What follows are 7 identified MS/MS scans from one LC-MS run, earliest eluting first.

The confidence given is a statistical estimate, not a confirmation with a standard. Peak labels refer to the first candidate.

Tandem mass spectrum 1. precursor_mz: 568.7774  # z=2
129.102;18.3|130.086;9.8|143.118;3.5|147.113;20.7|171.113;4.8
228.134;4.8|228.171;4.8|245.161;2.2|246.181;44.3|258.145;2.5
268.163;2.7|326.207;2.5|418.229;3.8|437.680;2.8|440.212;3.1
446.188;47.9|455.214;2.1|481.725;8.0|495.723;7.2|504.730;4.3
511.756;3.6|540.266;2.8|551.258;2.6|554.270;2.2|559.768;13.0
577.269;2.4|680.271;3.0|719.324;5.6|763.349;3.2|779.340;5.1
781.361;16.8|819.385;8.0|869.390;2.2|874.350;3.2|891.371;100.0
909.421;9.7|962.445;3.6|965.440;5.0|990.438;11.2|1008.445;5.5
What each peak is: 147.113 y(1); 246.181 y(2); 440.212 y(4); 577.269 y(5); 781.361 y(7); 909.421 y(8); 455.214 y(8)++; 511.756 y(9)++; 540.266 y(10)++; 228.134 b(3); 891.371 b(9); 446.188 b(9)++; 990.438 b(10); 495.723 b(10)++; 129.102 y(1)-H2O; 130.086 y(1)-NH3; 228.171 y(2)-H2O; 763.349 y(7)-H2O; 874.350 b(9)-NH3; 437.680 b(9)-NH3++; 962.445 a(10); 559.768 precursor-H2O++; 143.118 int GI-CO; 171.113 int GI
Assignment: GGIQGFHGDVK with a sodium ion in place of a proton (+21.982 Da) (unlocalised), 90%

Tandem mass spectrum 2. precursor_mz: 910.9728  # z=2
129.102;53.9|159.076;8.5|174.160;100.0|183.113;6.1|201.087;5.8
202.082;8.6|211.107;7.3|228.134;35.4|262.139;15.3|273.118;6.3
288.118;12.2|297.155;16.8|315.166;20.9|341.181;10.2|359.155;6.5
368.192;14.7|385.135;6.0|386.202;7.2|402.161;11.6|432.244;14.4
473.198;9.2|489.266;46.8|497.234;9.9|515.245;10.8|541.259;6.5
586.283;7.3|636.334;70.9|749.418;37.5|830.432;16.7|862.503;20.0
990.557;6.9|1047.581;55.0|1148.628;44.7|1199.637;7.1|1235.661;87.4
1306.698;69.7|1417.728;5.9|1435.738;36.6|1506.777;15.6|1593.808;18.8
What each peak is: 262.139 y(2); 432.244 y(4); 489.266 y(5); 636.334 y(6); 749.418 y(7); 862.503 y(8); 990.557 y(9); 1047.581 y(10); 1148.628 y(11); 1235.661 y(12); 1306.698 y(13); 1435.738 y(14); 1506.777 y(15); 1593.808 y(16); 228.134 b(2); 315.166 b(3); 386.202 b(4); 515.245 b(5); 586.283 b(6); 129.102 y(1)-H2O; 1417.728 y(14)-H2O; 211.107 b(2)-NH3; 297.155 b(3)-H2O; 368.192 b(4)-H2O; 497.234 b(5)-H2O; 159.076 int SA; 201.087 int AE; 202.082 int NS; 273.118 int NSA; 288.118 int SAE; 359.155 int SAEA; 402.161 int NSAE
Assignment: LNSAEASTGQIIFGGIDK, 99%

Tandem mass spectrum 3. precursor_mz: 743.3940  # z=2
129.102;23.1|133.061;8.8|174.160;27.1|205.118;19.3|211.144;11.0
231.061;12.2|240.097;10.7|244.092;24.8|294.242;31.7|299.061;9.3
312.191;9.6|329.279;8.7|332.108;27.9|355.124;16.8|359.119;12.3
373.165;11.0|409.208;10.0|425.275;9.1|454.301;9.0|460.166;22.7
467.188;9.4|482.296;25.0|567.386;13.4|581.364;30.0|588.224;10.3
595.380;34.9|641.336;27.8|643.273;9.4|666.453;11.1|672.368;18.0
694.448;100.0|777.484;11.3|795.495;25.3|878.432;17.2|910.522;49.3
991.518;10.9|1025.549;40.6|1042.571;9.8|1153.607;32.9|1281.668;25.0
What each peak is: 205.118 y(2); 211.144 b(2); 425.275 b(4); 482.296 b(5); 595.380 b(6); 694.448 b(7); 795.495 b(8); 910.522 b(9); 1025.549 b(10); 1153.607 b(11); 1281.668 b(12); 777.484 b(8)-H2O; 454.301 a(5); 567.386 a(6); 666.453 a(7); 231.061 int DD; 244.092 int DQ; 312.191 int PLT; 332.108 int TDD; 359.119 int DDQ; 460.166 int TDDQ; 581.364 int PLTGLV
Assignment: IPLTGLVTDDQQVS, 95%

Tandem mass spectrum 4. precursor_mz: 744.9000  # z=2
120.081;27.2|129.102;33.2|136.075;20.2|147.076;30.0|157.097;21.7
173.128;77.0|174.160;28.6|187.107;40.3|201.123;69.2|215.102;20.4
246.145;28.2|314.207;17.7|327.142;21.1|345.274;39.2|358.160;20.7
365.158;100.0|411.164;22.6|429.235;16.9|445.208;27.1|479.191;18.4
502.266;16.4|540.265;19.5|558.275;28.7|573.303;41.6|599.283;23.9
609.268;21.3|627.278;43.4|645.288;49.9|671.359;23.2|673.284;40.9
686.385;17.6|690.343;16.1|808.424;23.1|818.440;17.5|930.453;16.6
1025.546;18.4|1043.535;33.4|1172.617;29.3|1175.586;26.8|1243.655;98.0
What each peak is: 147.076 y(2); 246.145 y(3); 690.343 y(7); 818.440 y(8); 1175.586 y(11); 201.123 b(2); 314.207 b(3); 429.235 b(4); 558.275 b(5); 671.359 b(6); 1025.546 b(9); 1172.617 b(10); 1243.655 b(11); 1043.535 y(10)-NH3; 540.265 b(5)-H2O; 173.128 a(2); 129.102 int VG-CO; 157.097 int VG; 358.160 int LDE; 445.208 int PEFA; 502.266 int KPEF; 120.081 imm F
Assignment: SLLDELKPEFAVGA, 99%

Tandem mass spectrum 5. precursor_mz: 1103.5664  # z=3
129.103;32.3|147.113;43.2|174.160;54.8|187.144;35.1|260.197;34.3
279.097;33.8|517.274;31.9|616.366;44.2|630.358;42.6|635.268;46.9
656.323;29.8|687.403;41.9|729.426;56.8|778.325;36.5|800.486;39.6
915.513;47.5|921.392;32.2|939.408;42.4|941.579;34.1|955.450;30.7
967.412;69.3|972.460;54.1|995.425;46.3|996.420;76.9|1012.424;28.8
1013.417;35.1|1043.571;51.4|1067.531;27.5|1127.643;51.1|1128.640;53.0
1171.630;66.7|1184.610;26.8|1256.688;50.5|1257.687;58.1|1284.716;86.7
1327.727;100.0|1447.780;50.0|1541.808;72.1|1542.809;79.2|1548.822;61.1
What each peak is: 147.113 y(1); 260.197 y(2); 187.144 y(3)++; 616.366 y(5); 687.403 y(6); 800.486 y(7); 915.513 y(8); 1043.571 y(9); 1171.630 y(10); 1284.716 y(11); 1447.780 y(12); 1548.822 y(13); 972.460 b(9); 1184.610 b(11); 129.103 y(1)-H2O; 1067.531 b(10)-H2O
Assignment: TINTDNVDVLVDSGTTITYLQQDLADQIIK picked at isotope +2, 90%

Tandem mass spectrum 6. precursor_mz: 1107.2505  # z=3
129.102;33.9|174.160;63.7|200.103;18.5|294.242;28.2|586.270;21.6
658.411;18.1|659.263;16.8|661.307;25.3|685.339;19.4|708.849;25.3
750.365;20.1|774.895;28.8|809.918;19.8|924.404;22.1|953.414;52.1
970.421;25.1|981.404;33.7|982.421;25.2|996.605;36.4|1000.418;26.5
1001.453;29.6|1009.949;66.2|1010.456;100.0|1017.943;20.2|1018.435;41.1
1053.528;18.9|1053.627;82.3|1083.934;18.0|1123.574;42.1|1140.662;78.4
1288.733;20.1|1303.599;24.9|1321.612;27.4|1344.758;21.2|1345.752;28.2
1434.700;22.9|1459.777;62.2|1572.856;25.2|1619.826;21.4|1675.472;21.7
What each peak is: 658.411 y(6); 996.605 y(9); 1053.627 y(10); 1140.662 y(11); 1344.758 y(13); 1459.777 y(14); 1572.856 y(15); 586.270 b(5); 685.339 b(6); 1321.612 b(11); 661.307 b(11)++; 1434.700 b(12); 809.918 b(14)++; 129.102 y(1)-H2O; 1303.599 b(11)-H2O; 708.849 b(12)-H2O++; 1345.752 y(13) iso1
Assignment: LEDEVVKEYESILAQIDGFSGPQLGELIVK picked at isotope +1, 90%

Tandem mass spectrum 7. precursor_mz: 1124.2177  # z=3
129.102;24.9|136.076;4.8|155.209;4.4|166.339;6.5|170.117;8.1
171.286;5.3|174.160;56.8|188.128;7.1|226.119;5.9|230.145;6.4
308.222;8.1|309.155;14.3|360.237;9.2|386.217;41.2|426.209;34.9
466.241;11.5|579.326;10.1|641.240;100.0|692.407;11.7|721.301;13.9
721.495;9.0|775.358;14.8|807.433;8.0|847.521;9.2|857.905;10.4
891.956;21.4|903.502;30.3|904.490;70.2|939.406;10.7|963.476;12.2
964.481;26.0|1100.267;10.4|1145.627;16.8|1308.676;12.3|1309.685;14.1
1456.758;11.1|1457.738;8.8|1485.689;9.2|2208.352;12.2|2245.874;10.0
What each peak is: 466.241 y(3); 579.326 y(4); 692.407 y(5); 807.433 y(6); 904.490 y(7); 1309.685 y(10); 1456.758 y(11); 891.956 y(15)++; 775.358 b(7); 1485.689 b(13); 226.119 int PGA; 136.076 imm Y
Assignment: DVGFNEIYIGDYVTPGATFYIEPN[Deamidated]LIYQR picked at isotope +2, 90%

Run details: This sample is of Candida albicans origin. Proteomic identification of proteins carried by extracellular vesicles isolated from 48-h biofilms of Candida albicans, used to study the vesicles' roles in caspofungin tolerance, biofilm detachment and proteolytic activity. The deposited run covers vesicles from strain SC5314. Biofilm EVs (20 µg protein) lysed in SDS with sonication, TCA precipitated, SP3 bead cleanup, DTT/IAA, Trypsin/Lys-C digestion; nanoLC (PepMap C18) coupled to Q Exactive, data-dependent MS/MS, Mascot search against Swiss-Prot Fungi. Recorded for this sample: strain: SC5314; material: biofilm-derived extracellular vesicles; medium: RPMI 1640 with HEPES; time: 48 h biofilm growth. The digestion used trypsin. Instrument = Q Exactive HF.